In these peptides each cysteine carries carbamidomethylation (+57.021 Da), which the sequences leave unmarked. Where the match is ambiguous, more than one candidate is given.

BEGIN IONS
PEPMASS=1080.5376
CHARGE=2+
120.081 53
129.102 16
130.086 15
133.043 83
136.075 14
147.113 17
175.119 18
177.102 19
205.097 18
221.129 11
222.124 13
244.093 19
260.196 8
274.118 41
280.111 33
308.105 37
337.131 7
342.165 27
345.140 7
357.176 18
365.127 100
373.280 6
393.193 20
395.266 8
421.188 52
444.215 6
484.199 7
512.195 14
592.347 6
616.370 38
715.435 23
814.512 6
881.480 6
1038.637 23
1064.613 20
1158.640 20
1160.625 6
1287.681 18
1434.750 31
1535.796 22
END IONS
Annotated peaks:
  120.08 imm(F)
  129.10 y_1-H2O
  130.09 y_1-NH3
  133.04 imm(C(cam))
  147.11 y_1
  177.10 a_2
  205.10 b_2
  244.09 NE internal
  260.20 y_2
  280.11 FC-CO internal
  308.11 FC internal
  337.13 a_3
  345.14 SEQ internal
  357.18 EQV internal
  365.13 b_3
  373.28 y_3
  421.19 CFI internal
  484.20 a_4
  512.20 b_4
  616.37 y_5
  715.44 y_6
  814.51 y_7
  1158.64 y_10
  1287.68 y_11
  1434.75 y_12
  1535.80 y_13
Candidates:
  GFCFITFESEQVVNELLK (secure)
Modifications: only the fixed ones | Molecular formula: C99H150N22O30S | Theoretical neutral mass: 2159.0609 Da | Intensity explained: 76% | Backbone bonds with an ion: 13 of 17 | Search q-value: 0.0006 | Neutral mass: 2159.061 Da | Residues the ladder does not order: G1-F2, S9-Q11, N14-E15

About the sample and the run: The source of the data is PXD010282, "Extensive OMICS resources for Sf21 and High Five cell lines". Organisms in this study: Spodoptera frugiperda and Trichoplusia ni. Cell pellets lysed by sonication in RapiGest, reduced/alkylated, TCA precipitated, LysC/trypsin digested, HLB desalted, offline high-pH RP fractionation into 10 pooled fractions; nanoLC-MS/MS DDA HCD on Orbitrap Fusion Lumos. Experimental condition: strain: Sf21; material: cells; extract: tryptic peptides, high pH reversed-phase prefractionated; method: MaxQuant Andromeda peak list, HCD FTMS. The peptides result from digestion with trypsin. Where isotope peaks gave a fragment's charge, it was converted to its singly charged m/z.